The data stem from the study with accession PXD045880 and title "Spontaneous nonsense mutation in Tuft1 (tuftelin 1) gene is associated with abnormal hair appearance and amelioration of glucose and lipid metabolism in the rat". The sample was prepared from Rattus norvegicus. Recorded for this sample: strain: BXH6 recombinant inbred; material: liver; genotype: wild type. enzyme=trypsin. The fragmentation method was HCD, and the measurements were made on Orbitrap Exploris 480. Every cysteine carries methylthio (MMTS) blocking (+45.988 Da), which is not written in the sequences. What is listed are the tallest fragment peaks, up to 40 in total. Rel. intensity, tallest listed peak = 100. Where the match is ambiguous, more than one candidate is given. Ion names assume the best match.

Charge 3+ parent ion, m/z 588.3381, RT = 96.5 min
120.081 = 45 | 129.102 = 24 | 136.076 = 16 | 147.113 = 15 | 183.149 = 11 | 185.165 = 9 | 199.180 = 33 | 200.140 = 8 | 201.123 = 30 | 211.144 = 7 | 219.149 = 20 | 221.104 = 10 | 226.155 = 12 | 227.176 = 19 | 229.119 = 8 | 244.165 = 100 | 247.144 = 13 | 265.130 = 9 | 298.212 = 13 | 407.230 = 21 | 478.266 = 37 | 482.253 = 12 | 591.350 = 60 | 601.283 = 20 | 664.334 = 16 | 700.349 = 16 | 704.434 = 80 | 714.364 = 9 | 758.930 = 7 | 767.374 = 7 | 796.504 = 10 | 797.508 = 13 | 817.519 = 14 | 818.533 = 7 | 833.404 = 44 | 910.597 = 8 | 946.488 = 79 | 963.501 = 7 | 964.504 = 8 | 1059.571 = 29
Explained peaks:
* 120.081 = imm(F)
* 129.102 = y1-H2O
* 136.076 = imm(Y)
* 147.113 = y1
* 199.180 = int LI-CO
* 201.123 = int DL-CO
* 219.149 = a2
* 226.155 = y2-H2O
* 227.176 = int LI
* 229.119 = int DL
* 244.165 = y2
* 247.144 = b2
* 298.212 = int LLA
* 407.230 = y3
* 478.266 = y4
* 591.350 = y5
* 704.434 = y6
* 758.930 = y13++
* 817.519 = y7
* 833.404 = b7
* 946.488 = b8
* 1059.571 = b9
Candidates:
  FVVKDEDLILLAYPK: 99%
Modifications: none | Calculated mass: 1761.9917 Da | Precursor mass error: +0.5 ppm | Intensity explained: 79% | Bond coverage: 9 of 14 | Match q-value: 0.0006